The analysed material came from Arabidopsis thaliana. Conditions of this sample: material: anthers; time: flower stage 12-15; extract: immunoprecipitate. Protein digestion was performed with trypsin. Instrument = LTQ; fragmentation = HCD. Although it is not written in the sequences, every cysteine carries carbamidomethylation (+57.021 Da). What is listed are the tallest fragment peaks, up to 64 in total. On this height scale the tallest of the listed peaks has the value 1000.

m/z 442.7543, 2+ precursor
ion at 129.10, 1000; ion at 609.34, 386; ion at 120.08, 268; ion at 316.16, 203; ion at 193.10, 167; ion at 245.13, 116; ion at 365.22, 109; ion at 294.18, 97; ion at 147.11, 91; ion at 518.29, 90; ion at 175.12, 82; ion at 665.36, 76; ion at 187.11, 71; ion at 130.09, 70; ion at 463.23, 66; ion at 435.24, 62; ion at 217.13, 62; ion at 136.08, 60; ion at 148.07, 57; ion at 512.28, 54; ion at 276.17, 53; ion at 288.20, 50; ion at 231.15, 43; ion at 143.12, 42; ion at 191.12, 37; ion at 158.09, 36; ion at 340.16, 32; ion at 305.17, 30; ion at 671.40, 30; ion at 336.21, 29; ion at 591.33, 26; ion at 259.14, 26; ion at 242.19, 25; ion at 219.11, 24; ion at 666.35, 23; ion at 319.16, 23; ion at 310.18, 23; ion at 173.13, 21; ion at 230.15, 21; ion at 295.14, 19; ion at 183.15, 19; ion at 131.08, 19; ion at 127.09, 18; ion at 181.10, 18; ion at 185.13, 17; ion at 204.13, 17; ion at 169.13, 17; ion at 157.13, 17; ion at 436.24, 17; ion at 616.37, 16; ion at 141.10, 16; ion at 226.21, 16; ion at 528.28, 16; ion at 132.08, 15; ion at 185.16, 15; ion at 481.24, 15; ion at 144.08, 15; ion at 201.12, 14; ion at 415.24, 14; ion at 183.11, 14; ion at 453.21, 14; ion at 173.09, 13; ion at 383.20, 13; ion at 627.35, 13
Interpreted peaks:
147.11,y1
294.18,y2
365.22,y3
512.28,y4
609.34,y5
305.17,y5^2
276.17,b2
591.33,b5
129.10,y1-H2O
130.09,y1-NH3
259.14,b2-NH3
316.16,int PFA
463.23,int PFAF
120.08,imm F
Suggested sequence: FKPFAFK
Conf.: very high
Molecular formula: C47H65N9O8
Theoretical neutral mass: 883.4956 Da
Mass error: -1.8 ppm
Share of listed intensity explained: 59%
Backbone bonds with an ion: 5 of 6
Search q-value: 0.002
Neutral mass: 883.494 Da
Order not shown by the fragments: F1-K2